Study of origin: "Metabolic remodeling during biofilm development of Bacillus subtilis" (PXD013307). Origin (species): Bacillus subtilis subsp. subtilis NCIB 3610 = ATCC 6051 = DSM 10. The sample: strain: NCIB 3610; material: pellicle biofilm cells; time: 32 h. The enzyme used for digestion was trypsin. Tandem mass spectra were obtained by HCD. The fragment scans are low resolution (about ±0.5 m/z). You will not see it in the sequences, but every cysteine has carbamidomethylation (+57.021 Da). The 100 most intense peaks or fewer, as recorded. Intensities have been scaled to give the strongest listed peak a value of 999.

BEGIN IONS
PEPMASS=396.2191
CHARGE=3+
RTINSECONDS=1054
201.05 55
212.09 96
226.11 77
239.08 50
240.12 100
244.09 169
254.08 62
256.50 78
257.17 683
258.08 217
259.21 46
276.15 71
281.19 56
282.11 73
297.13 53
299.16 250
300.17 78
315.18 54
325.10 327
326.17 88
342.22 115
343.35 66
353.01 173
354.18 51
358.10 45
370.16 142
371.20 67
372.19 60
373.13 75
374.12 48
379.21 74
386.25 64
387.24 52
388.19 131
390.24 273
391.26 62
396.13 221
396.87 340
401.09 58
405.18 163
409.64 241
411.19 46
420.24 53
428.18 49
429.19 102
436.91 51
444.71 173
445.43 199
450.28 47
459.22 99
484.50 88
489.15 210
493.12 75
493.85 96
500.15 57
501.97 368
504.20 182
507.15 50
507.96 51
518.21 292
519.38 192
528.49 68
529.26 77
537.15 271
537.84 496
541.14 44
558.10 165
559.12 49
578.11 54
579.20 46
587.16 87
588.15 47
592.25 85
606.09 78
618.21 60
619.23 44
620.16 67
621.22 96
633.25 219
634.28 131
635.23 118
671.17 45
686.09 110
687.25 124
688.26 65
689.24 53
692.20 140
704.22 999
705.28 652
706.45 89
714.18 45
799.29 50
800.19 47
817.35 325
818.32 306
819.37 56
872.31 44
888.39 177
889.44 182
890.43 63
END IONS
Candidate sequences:
1. IANAIADKNEK, probability 99%
Modified residues: none
Chemical formula: C50H87N15O18
Precursor mass error: +0.1 ppm
Share of listed intensity explained: 27%
Species: Bacillus subtilis
Neutral mass: 1185.635 Da
Residues whose order the peaks leave open: I1-A2, K8-N9, E10-K11
Peak labels: 704.22 (y6), 501.97 (y9++), 817.35 (y7), 518.21 (y4), 299.16 (b3), 409.64 (y7++), 633.25 (y5), 888.39 (y8), 444.71 (y8++), 370.16 (b4), 687.25 (y6-NH3), 373.13 (y3-NH3), 282.11 (b3-NH3), 276.15 (y2), 688.26 (y6-NH3 M+1)